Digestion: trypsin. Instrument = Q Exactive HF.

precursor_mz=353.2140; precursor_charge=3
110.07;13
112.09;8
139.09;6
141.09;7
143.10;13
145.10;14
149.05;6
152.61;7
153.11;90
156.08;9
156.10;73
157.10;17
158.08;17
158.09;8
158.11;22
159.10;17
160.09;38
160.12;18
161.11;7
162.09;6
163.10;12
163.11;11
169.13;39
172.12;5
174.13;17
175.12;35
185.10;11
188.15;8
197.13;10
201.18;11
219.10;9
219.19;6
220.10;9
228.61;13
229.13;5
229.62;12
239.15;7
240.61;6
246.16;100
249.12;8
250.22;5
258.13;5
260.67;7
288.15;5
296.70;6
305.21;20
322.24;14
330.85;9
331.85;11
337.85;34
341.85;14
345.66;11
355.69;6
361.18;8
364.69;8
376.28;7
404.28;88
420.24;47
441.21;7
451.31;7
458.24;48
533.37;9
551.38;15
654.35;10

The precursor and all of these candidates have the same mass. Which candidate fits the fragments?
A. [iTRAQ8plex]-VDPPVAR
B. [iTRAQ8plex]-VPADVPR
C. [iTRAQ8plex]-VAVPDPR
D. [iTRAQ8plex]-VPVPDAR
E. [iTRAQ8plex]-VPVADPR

D
Matched b and y ions by option: 4 for A, 3 for B, 3 for C, 7 for D and 5 for E.

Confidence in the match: almost certain
Marked peaks: immonium R-NH3 (112.09), y1-NH3 (158.09), y1 (175.12), y2-NH3 (229.13), y4++ (229.62), y2 (246.16), y3 (361.18), a1 (376.28), b1 (404.28), y4-NH3 (441.21), y4 (458.24), y6 (654.35)